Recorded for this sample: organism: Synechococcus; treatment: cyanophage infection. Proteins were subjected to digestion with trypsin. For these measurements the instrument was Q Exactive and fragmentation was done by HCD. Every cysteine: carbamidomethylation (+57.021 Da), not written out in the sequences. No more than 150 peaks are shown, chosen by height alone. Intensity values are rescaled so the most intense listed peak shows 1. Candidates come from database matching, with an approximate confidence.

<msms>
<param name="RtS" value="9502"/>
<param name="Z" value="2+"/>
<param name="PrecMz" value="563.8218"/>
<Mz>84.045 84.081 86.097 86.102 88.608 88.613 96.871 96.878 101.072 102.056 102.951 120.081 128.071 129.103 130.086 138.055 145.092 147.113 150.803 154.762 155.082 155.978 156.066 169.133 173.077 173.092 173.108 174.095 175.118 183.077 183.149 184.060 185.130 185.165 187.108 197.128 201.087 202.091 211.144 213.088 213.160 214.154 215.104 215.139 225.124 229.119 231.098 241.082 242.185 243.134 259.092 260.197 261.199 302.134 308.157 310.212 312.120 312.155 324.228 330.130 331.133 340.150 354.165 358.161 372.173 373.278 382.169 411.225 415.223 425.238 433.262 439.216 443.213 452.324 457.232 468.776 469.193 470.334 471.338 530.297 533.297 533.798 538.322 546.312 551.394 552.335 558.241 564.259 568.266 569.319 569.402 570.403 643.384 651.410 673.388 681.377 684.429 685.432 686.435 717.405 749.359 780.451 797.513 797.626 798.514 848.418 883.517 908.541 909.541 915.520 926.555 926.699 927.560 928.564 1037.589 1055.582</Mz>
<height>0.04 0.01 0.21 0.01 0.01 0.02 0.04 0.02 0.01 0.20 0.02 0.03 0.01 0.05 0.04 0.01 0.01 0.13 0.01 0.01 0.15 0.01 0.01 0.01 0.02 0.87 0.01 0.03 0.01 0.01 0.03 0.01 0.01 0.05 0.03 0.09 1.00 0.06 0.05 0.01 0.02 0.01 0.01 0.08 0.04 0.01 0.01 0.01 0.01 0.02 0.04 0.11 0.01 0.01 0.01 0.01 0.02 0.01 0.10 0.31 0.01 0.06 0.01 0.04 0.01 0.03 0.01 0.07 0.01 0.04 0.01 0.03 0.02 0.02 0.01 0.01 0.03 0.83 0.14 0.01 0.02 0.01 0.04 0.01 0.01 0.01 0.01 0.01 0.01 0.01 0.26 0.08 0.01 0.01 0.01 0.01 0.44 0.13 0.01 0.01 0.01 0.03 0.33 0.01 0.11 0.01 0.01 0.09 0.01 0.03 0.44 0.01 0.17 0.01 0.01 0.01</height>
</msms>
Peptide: AEELDVPLLK [very strong, 99%]
Formula: C51H87N11O17
Mass error: +0.8 ppm
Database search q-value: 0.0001
Matched peaks:
mz,ion
84.045,immonium E-H2O
84.081,immonium K-NH3
86.097,immonium L/I
102.056,immonium E
129.103,y1-H2O
130.086,y1-NH3
147.113,y1
169.133,VP-CO internal
173.092,a2
174.095,a2 M+1
183.077,b2-H2O
183.149,PL-CO internal
187.108,DV-CO internal
197.128,VP internal
201.087,b2
202.091,b2 M+1
211.144,PL internal
215.104,DV internal
215.139,EL-CO internal
225.124,EL-H2O internal
229.119,LD internal
231.098,EE-CO internal
241.082,EE-H2O internal
242.185,y2-H2O
243.134,EL internal
259.092,EE internal
260.197,y2
261.199,y2 M+1
302.134,a3
310.212,VPL internal
312.120,b3-H2O
312.155,DVP internal
324.228,PLL internal
330.130,b3
331.133,b3 M+1
340.150,ELD-H2O internal
358.161,ELD internal
373.278,y3
425.238,LDVP internal
443.213,b4
452.324,y4-H2O
457.232,ELDV internal
470.334,y4
471.338,y4 M+1
558.241,b5
569.402,y5
570.403,y5 M+1
684.429,y6
685.432,y6 M+1
686.435,y6 M+2
797.513,y7
798.514,y7 M+1
908.541,y8-H2O
909.541,y8-H2O M+1
926.555,y8
927.560,y8 M+1
928.564,y8 M+2
1037.589,y9-H2O